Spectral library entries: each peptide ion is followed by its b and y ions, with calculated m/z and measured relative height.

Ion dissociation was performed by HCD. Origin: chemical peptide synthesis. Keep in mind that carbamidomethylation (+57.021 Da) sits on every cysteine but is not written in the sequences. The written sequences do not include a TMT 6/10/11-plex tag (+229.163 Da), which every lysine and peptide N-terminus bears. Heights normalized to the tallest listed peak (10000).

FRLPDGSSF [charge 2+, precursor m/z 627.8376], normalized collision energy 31
{429.755, 10000} "b5++"; {253.118, 1801} "y2"; {545.298, 1700} "b8++"; {166.086, 1600} "y1";
{609.251, 1100} "y6"; {501.782, 800} "b7++"; {533.340, 700} "b2"; {1002.557, 500} "b7";
{646.424, 400} "b3"; {722.336, 400} "y7"; {858.503, 400} "b5"; {377.239, 300} "b1";
{458.266, 300} "b6++"; {878.437, 300} "y8"; {915.525, 300} "b6"; {1089.589, 300} "b8"

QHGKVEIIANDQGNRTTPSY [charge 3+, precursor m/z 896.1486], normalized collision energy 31
{569.343, 10000} "b6++"; {832.480, 10000} "b11++"; {682.427, 9229} "b8++"; {625.885, 8848} "b7++";
{366.166, 5000} "y3"; {717.945, 4614} "b9++"; {1023.485, 4231} "y9"; {358.229, 3076} "b1";
{504.821, 3076} "b5++"; {774.967, 2693} "b10++"; {455.287, 1923} "b4++"; {1165.109, 1923} "y19++";
{1323.592, 1923} "y12"; {1096.579, 1538} "y18++"; {495.288, 1154} "b2"; {1161.140, 1154} "b17++";
{1252.555, 1154} "y11"; {269.113, 769} "y2"; {1138.512, 769} "y10"; {1436.676, 769} "y13"

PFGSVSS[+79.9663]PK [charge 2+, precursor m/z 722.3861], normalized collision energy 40
{473.328, 10000} "y2"; {376.276, 3899} "y1"; {618.345, 3401} "b4"; {717.413, 2300} "b5";
{531.313, 1400} "b3"; {474.291, 900} "b2"; {804.445, 800} "b6"

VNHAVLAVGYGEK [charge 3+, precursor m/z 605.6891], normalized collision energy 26
{467.787, 10000} "b7++"; {432.269, 7271} "b6++"; {782.425, 7271} "y5"; {375.727, 6362} "b5++";
{562.340, 4546} "y3"; {326.192, 3635} "b4++"; {545.832, 3635} "b9++"; {290.674, 1818} "b3++";
{376.276, 1818} "y1"; {517.321, 1818} "b8++"; {725.403, 1818} "y4"; {881.493, 1818} "y6";
{952.530, 909} "y7"

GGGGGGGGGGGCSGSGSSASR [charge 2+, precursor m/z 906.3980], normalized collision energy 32
{175.119, 10000} "y1"; {1017.437, 7300} "b12"; {857.406, 6802} "b11"; {1637.677, 6699} "b20";
{287.192, 6001} "b1"; {1104.469, 5601} "b13"; {686.342, 5400} "b8"; {515.278, 5200} "b5";
{344.213, 5098} "b2"; {743.363, 5098} "b9"; {629.320, 5000} "b7"; {1161.490, 5000} "b14";
{800.385, 4800} "b10"; {1248.522, 4800} "b15"; {1525.604, 4500} "y20"; {708.327, 4399} "y8";
{572.299, 4299} "b6"; {795.359, 4099} "y9"; {1392.576, 3999} "b17"; {458.256, 3799} "b4";
{1183.476, 3799} "y14"; {1297.519, 3799} "y16"; {401.235, 3601} "b3"; {1411.562, 3601} "y18";
{564.274, 3501} "y6"; {1468.583, 3501} "y19"; {420.220, 3401} "y4"; {1305.544, 3301} "b16";
{1240.497, 2900} "y15"; {333.188, 2800} "y3"; {1012.411, 2800} "y11"; {1069.433, 2800} "y12";
{1126.454, 2700} "y13"; {1354.540, 2600} "y17"; {1550.645, 2300} "b19"; {507.252, 2100} "y5";
{1479.608, 2000} "b18"; {651.306, 1801} "y7"; {262.151, 1700} "y2"; {955.390, 1600} "y10"

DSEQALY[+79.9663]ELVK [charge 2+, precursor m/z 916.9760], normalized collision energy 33
{376.276, 10000} "y1"; {345.197, 3799} "b1"; {561.272, 2800} "b3"; {760.367, 2600} "b5";
{689.330, 2500} "b4"; {1144.622, 2100} "y7"; {475.344, 2000} "y2"; {588.428, 1801} "y3";
{873.452, 1600} "b6"; {1073.584, 1600} "y6"; {1457.676, 1600} "b10"; {1245.524, 1400} "b8";
{960.500, 1300} "y5"; {1488.755, 1300} "y10"; {432.229, 1200} "b2"; {1116.481, 1000} "b7";
{1358.608, 1000} "b9"; {717.471, 900} "y4"

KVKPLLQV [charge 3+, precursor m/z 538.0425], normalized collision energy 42
{522.381, 10000} "b3++"; {627.449, 8443} "b5++"; {294.218, 3557} "b1++"; {683.991, 3557} "b6++";
{343.752, 2444} "b2++"; {587.428, 2444} "b1"; {118.086, 2222} "y1"; {246.145, 1556} "y2";
{570.907, 1556} "b4++"; {686.497, 1556} "b2"; {569.366, 667} "y5"; {748.021, 667} "b7++";
{359.229, 445} "y3"; {926.624, 445} "y6"; {1025.692, 445} "y7"